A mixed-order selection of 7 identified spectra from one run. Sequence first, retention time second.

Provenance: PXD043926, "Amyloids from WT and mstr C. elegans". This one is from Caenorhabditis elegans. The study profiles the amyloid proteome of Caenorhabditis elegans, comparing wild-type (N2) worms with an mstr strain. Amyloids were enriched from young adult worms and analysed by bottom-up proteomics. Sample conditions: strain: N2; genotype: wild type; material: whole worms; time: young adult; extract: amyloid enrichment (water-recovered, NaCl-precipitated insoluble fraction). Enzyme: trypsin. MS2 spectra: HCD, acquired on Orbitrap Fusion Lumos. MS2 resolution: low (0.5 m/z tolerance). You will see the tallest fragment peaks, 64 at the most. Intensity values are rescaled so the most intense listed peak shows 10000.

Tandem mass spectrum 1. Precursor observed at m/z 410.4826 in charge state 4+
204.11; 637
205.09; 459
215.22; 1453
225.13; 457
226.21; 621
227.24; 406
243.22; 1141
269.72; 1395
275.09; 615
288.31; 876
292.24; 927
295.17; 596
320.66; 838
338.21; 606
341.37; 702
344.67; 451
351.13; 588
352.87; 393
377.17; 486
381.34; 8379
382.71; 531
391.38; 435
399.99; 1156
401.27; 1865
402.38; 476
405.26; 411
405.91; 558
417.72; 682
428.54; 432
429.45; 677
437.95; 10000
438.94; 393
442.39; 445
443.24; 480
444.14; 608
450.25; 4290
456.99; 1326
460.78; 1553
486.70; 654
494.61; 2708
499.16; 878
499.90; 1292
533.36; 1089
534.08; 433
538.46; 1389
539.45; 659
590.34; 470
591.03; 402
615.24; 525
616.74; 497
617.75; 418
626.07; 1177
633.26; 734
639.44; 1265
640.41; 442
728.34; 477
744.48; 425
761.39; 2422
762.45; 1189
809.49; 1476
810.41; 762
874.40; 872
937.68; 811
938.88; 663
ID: YQPANKQGLTHLIR
Certainty: 0.99
Labelled peaks: 288.31 -> y2 | 401.27 -> y3 | 538.46 -> y4 | 269.72 -> y4^2 | 639.44 -> y5 | 809.49 -> y7 | 937.68 -> y8 | 533.36 -> y9^2 | 626.07 -> y11^2 | 450.25 -> y12^3 | 292.24 -> b2 | 442.39 -> b4-H2O | 443.24 -> b4-NH3 | 402.38 -> y3 iso1 | 539.45 -> y4 iso1 | 640.41 -> y5 iso1 | 810.41 -> y7 iso1
RT (min): 16.8

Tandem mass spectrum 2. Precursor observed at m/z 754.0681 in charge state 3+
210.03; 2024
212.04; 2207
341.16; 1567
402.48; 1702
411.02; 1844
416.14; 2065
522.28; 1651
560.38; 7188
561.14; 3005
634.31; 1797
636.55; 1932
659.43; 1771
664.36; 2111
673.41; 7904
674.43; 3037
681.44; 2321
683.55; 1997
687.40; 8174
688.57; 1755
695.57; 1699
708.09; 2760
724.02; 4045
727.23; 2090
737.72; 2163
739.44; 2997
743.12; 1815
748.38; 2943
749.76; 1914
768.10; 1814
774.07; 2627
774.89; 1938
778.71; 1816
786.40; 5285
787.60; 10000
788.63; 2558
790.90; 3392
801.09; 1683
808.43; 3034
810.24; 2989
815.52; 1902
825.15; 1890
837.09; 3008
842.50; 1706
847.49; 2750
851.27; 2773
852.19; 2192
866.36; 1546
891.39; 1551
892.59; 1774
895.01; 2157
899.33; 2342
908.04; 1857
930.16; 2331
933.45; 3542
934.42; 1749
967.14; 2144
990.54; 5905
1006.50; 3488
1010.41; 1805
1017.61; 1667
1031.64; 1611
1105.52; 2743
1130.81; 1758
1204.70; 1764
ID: KLC(+57.02)WVPDQNEGFLIGSIKR
Certainty: 0.99
Labelled peaks: 416.14 -> y3 | 673.41 -> y6 | 786.40 -> y7 | 933.45 -> y8 | 990.54 -> y9 | 681.44 -> y12^2 | 787.60 -> y14^2 | 837.09 -> y15^2 | 930.16 -> y16^2 | 687.40 -> b5 | 899.33 -> b7 | 664.36 -> b11^2 | 737.72 -> b12^2 | 851.27 -> b14^2 | 560.38 -> y5 or y10^2 | 1010.41 -> b8-NH3 or y17^2 | 748.38 -> parent-H2O^3 | 674.43 -> y6 iso1 | 688.57 -> b5 iso1 | 934.42 -> y8 iso1
RT (min): 30.3

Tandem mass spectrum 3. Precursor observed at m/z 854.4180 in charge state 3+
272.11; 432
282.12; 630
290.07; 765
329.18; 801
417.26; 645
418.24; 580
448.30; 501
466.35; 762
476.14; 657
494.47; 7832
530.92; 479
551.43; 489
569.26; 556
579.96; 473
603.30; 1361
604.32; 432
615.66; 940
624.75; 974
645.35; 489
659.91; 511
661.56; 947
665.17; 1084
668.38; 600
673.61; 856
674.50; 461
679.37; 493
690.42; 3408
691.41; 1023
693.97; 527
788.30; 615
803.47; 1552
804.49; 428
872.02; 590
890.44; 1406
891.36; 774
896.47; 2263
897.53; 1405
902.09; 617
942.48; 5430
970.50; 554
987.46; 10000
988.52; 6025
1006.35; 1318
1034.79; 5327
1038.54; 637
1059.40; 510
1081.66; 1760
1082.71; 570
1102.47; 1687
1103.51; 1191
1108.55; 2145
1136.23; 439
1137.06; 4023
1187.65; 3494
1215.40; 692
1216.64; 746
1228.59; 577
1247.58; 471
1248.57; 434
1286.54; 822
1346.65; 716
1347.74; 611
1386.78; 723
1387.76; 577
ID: GMTGFGQPRWEVLDPSISWQNR
Certainty: 0.99
Labelled peaks: 417.26 -> y3 | 603.30 -> y4 | 690.42 -> y5 | 803.47 -> y6 | 890.44 -> y7 | 987.46 -> y8 | 494.47 -> y8^2 | 1102.47 -> y9 | 1006.35 -> y16^2 | 1034.79 -> y17^2 | 1108.55 -> y18^2 | 290.07 -> b3 | 679.37 -> b7 | 1247.58 -> b11 | 624.75 -> b11^2 | 1346.65 -> b12 | 673.61 -> b12^2 | 970.50 -> y8-NH3 | 329.18 -> b4-H2O | 476.14 -> b5-H2O | 615.66 -> b11-H2O^2 or b11-NH3^2 | 1137.06 -> b20^2 or y19^2 | 604.32 -> y4 iso1 | 691.41 -> y5 iso1 | 804.49 -> y6 iso1 | 891.36 -> y7 iso1 | 988.52 -> y8 iso1 | 1103.51 -> y9 iso1 | 1248.57 -> b11 iso1 | 1347.74 -> b12 iso1
RT (min): 39.0

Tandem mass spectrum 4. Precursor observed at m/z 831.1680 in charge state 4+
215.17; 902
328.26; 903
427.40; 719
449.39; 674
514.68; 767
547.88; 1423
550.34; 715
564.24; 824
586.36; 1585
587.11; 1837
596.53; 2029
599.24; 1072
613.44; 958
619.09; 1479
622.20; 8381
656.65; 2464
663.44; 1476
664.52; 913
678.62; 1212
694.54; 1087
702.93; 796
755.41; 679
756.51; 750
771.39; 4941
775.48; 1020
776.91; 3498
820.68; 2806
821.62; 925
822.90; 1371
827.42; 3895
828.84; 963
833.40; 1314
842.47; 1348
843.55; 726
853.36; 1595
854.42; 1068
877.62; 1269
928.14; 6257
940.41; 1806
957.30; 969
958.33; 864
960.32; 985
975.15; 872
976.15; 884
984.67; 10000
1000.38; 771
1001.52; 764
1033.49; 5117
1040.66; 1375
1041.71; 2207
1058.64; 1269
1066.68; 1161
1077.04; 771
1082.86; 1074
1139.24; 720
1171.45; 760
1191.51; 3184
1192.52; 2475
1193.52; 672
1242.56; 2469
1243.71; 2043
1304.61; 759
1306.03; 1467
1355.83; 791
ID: FRQEYEFGNAILTIVHVLPHDSGVYTC(+57.02)R
Certainty: 0.99
Labelled peaks: 599.24 -> y4 | 755.41 -> y6 | 842.47 -> y7 | 957.30 -> y8 | 547.88 -> y9^2 | 1191.51 -> y10 | 596.53 -> y10^2 | 1304.61 -> y11 | 820.68 -> y14^2 | 656.65 -> y17^3 | 1040.66 -> y18^2 | 853.36 -> b6 | 427.40 -> b6^2 | 1000.38 -> b7 | 1171.45 -> b9 | 586.36 -> b9^2 | 1242.56 -> b10 | 622.20 -> b10^2 | 1355.83 -> b11 | 678.62 -> b11^2 | 960.32 -> b16^2 | 940.41 -> y8-NH3 | 975.15 -> y17-H2O^2 | 843.55 -> y7 iso1 | 854.42 -> b6 iso1 | 1192.52 -> y10 iso1 | 1243.71 -> b10 iso1
RT (min): 41.6

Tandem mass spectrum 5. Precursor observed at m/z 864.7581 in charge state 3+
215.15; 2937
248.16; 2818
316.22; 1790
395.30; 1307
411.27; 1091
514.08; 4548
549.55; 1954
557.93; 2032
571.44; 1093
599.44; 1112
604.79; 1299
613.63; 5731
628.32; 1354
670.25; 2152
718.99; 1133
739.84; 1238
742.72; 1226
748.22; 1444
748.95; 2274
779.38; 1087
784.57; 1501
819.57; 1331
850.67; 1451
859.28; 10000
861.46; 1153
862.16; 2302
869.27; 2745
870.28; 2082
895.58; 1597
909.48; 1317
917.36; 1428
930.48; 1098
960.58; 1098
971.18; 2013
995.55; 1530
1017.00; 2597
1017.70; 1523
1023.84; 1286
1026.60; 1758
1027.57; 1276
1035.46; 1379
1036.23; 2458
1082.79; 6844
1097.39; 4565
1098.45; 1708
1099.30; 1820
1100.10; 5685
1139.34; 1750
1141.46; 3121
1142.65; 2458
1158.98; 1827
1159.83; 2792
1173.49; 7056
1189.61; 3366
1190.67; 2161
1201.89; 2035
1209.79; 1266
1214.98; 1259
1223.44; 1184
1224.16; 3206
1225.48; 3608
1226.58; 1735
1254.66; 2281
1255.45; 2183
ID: FMYRGVDLDQLLDMSREQFTK
Certainty: 0.99
Labelled peaks: 248.16 -> y2 | 395.30 -> y3 | 895.58 -> y7 | 514.08 -> y8^2 | 1141.46 -> y9 | 571.44 -> y9^2 | 1254.66 -> y10 | 748.22 -> y12^2 | 869.27 -> b7 | 1097.39 -> b9 | 1225.48 -> b10 | 670.25 -> b11^2 | 971.18 -> b16^2 | 1035.46 -> b17^2 | 1173.49 -> b19^2 | 613.63 -> b10^2 or y15^3 | 1026.60 -> y8 or b17-H2O^2 | 1223.44 -> b20^2 or y20^2 | 1098.45 -> b9 iso1 | 1142.65 -> y9 iso1 | 1226.58 -> b10 iso1
RT (min): 41.9

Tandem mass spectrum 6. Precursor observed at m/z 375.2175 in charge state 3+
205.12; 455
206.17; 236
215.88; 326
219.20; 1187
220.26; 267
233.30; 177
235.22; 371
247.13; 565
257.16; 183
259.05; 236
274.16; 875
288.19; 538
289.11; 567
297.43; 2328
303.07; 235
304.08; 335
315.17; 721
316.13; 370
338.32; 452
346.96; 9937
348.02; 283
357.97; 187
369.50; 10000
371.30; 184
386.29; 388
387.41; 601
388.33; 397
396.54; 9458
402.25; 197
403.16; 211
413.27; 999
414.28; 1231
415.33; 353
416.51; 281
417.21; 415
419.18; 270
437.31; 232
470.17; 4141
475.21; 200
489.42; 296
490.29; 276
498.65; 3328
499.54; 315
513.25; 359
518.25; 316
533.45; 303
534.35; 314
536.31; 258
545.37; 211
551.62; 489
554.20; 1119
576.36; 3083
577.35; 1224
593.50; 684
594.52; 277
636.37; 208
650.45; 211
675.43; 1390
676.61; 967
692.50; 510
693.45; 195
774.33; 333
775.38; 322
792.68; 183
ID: QGFVVYRVR
Certainty: 0.99
Labelled peaks: 274.16 -> y2 | 593.50 -> y4 | 297.43 -> y4^2 | 692.50 -> y5 | 346.96 -> y5^2 | 396.54 -> y6^2 | 470.17 -> y7^2 | 498.65 -> y8^2 | 413.27 -> y3-NH3 | 675.43 -> y5-NH3 | 414.28 -> b4-H2O | 369.50 -> parent-H2O^3 | 415.33 -> b4-H2O iso1 | 594.52 -> y4 iso1 | 693.45 -> y5 iso1
RT (min): 20.1

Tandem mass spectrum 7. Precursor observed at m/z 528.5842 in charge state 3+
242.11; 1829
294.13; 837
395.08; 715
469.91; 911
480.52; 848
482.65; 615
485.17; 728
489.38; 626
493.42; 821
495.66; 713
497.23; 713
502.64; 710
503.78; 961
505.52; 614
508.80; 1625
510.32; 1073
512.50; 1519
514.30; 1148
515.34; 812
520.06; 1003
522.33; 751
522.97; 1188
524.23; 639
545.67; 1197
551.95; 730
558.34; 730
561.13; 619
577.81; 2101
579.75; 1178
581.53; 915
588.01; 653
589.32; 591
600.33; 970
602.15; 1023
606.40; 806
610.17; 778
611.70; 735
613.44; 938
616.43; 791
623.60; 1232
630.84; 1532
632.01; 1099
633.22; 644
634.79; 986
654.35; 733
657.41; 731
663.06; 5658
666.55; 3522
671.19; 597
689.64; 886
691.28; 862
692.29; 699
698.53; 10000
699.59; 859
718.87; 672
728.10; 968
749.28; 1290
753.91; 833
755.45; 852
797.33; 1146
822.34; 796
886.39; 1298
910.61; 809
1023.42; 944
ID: STAGIMHMGEM(+15.99)KFK
Certainty: 0.90
Competing matches: STAGIMHM(+15.99)GEMKFK (prob. 0.05)
The fragments leave the site open.
Labelled peaks (first sequence): 294.13 -> y2 | 755.45 -> y6 | 1023.42 -> y8 | 512.50 -> y8^2 | 577.81 -> y9^2 | 634.79 -> y10^2 | 663.06 -> y11^2 | 749.28 -> y13^2 | 561.13 -> b6 | 242.11 -> b3-H2O | 698.53 -> y12^2 or y5 | 886.39 -> y7 or b9 | 522.97 -> parent-H2O^3
RT (min): 17.5